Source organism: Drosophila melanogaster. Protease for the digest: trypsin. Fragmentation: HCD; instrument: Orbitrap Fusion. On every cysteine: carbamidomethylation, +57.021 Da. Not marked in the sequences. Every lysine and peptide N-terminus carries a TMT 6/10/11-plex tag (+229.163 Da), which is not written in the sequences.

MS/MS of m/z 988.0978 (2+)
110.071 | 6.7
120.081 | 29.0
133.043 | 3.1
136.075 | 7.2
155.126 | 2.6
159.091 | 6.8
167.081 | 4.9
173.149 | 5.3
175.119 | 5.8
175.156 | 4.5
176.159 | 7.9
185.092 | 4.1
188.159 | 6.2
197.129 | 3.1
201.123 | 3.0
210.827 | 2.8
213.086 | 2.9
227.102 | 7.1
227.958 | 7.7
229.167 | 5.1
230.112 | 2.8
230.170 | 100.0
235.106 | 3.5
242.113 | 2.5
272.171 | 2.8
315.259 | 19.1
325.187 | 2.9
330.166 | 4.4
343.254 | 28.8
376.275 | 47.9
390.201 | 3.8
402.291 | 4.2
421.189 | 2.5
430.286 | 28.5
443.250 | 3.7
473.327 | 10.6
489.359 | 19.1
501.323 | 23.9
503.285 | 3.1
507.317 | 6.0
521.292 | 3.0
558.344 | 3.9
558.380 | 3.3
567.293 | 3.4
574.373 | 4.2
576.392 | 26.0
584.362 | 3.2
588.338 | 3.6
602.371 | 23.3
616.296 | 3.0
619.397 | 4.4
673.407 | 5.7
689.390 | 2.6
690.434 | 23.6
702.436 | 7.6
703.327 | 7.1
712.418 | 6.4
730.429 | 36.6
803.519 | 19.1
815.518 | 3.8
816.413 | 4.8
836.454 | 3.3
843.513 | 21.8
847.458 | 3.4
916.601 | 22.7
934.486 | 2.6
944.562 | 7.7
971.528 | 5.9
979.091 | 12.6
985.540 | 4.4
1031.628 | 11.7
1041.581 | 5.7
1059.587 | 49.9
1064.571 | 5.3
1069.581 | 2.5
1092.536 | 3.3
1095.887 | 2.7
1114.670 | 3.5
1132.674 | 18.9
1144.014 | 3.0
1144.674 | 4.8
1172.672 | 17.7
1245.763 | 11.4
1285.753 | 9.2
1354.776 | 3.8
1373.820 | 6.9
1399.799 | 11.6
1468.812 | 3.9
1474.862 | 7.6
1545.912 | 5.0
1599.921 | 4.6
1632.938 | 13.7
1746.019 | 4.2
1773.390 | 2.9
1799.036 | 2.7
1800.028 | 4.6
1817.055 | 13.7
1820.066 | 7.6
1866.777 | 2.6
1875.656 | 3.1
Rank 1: LSATQLTDLLNSLK, 0.99
PTMs: only the fixed ones
Calculated mass: 1974.1767 Da
Mass error: +2.2 ppm
Share of listed intensity explained: 73%
Backbone bonds with an ion: 13 of 13
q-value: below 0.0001
Organism: Drosophila melanogaster
Order not fixed by the main ion series: none
Interpreted peaks:
whole tag	230.17
b8	1059.59
y1	376.28
b5	730.43
b1	343.25
b2	430.29
y3	576.39
b3	501.32
y4	690.43
b4	602.37
y6	916.60
b6	843.51
y2	489.36
a1	315.26
y5	803.52
y8	1132.67
b9	1172.67
y13	1632.94
precursor-H2O(2+)	979.09
y7	1031.63
b11	1399.80
y9	1245.76
a3	473.33
b10	1285.75
b7	944.56
a5	702.44
y11	1474.86
y10	1373.82
b5-H2O	712.42
y7-H2O(2+)	507.32
y4-NH3	673.41
b8-H2O	1041.58
y12	1545.91
a9	1144.67
b13	1599.92
int LTD	330.17
a4	574.37
a2	402.29
b12-H2O	1468.81
a6	815.52
int LTDL	443.25
y8-H2O	1114.67
y3-H2O	558.38
b4-H2O	584.36
int SL	201.12
int TQ	230.11